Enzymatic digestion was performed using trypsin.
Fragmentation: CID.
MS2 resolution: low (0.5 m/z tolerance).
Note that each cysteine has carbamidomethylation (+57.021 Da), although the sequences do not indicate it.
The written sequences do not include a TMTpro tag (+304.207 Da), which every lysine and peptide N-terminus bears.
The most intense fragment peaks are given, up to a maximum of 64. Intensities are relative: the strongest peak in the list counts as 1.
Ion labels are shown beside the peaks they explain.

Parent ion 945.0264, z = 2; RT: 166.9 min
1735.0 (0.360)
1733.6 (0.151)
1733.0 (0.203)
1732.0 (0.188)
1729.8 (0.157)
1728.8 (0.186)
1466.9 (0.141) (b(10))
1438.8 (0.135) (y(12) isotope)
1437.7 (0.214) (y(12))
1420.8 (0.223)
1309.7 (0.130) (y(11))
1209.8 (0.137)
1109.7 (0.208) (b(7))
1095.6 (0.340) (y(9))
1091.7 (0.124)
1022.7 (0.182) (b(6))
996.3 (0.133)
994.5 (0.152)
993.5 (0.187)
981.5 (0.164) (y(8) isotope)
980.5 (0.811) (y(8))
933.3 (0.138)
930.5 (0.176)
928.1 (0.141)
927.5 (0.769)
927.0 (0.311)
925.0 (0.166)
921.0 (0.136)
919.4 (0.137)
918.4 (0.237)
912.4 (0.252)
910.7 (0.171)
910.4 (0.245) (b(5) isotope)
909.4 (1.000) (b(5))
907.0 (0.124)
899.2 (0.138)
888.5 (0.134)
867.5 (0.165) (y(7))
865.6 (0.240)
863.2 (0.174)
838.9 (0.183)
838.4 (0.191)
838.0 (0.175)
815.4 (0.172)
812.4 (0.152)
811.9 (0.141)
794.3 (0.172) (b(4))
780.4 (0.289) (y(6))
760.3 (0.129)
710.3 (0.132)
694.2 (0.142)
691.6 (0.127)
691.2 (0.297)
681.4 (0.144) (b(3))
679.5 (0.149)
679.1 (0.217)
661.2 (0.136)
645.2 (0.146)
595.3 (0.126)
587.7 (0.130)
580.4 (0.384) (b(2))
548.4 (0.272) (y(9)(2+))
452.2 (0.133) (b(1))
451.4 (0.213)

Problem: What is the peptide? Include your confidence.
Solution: FQTIDLSPFLFTR
Confidence: 99%

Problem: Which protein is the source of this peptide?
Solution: FAD-dependent oxidoreductase domain-containing protein 1 (FOXRED1, Q96CU9), residues 461 to 473.